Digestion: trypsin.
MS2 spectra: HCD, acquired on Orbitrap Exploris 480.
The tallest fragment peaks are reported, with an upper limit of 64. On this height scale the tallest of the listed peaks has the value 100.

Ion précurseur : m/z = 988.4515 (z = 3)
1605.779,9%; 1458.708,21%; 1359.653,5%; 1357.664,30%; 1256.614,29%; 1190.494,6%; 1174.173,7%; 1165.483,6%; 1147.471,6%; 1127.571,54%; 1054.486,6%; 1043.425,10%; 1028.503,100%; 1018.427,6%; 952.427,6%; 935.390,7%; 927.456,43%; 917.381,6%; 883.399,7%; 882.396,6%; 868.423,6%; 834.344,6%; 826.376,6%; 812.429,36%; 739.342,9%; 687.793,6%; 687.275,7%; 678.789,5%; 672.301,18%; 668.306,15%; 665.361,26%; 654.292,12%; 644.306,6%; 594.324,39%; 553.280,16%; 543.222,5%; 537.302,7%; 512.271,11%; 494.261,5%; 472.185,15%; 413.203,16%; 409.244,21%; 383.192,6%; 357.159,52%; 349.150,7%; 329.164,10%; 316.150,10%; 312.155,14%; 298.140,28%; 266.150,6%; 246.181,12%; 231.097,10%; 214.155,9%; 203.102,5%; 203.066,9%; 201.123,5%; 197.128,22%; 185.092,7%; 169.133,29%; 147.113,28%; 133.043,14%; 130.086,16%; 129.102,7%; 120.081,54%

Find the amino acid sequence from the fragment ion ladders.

Neutral precursor mass: 2962.333 Da, from m/z 988.4515 at charge 3+.

y series, read from the C-terminus, beginning at water plus a proton (19.018):
y1 147.113: +128.095 = K
y2 246.181: +99.068 = V
y3 409.244: +163.063 = Y
y4 537.302: +128.058 = Q
y5 594.324: +57.022 = G
y6 665.361: +71.037 = A
y7 812.429: +147.068 = F
y8 927.456: +115.027 = D
y9 1028.503: +101.047 = T
y10 1127.571: +99.068 = V
y11 1256.614: +129.043 = E
y12 1357.664: +101.050 = T
y13 1458.708: +101.044 = T
y14 1605.779: +147.071 = F
The gap from the last y ion to the whole peptide (MH+) is 1357.56, which corresponds to an unresolved gap

b series, read from the N-terminus, beginning at a proton (1.007):
b2 203.066: +202.059 = a mass that would fit A + M, or D + S
b3 316.150: +113.084 = L/I
b4 413.203: +97.053 = P
b5 512.271: +99.068 = V
b6 672.301: +160.030 = C(+57.02)
b8 868.423: +196.122 = a mass that would fit P + V
b 1054.486: +186.063 = a mass that would fit W, or A + D, or E + G

Across the two ladders, b 1054.486 to the complement of y 1605.779: 304.08 = an unresolved gap

That gives [202.059 Da]LPVC(+57.02)[196.122 Da][186.063 Da][304.08 Da]FTTEVTDFAGQYVK; these steps do not settle the rest. Mass does not tell L from I, so L stands for either.

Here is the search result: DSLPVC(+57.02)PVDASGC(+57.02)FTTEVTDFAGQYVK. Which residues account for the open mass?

DS accounts for the 202.059 gap (calc. 202.059).
PV accounts for the 196.122 gap (calc. 196.121).
DA accounts for the 186.063 gap (calc. 186.064).
SGC(+57.02) accounts for the 304.08 gap (calc. 304.084).
The peptide's calculated mass is 2962.336 Da.

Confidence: 0.99
Assigned peaks:
147.11,y1
246.18,y2
409.24,y3
537.30,y4
594.32,y5
665.36,y6
812.43,y7
927.46,y8
1028.50,y9
1127.57,y10
1256.61,y11
1357.66,y12
1458.71,y13
1605.78,y14
883.40,y15²⁺
203.07,b2
316.15,b3
413.20,b4
512.27,b5
672.30,b6
868.42,b8
1054.49,b10
129.10,y1-H2O
130.09,y1-NH3
298.14,b3-H2O
494.26,b5-H2O
654.29,b6-H2O
644.31,a6
169.13,int. PV-CO
185.09,int. TT-H2O
197.13,int. PV
201.12,int. SL
203.10,int. TT
231.10,int. TE
312.16,int. PVD
349.15,int. GQY
357.16,int. PVC(+57.02)
383.19,int. PVDA
472.19,int. C(+57.02)PVD
553.28,int. PVC(+57.02)PV
668.31,int. PVC(+57.02)PVD
120.08,imm. F
133.04,imm. C(cam)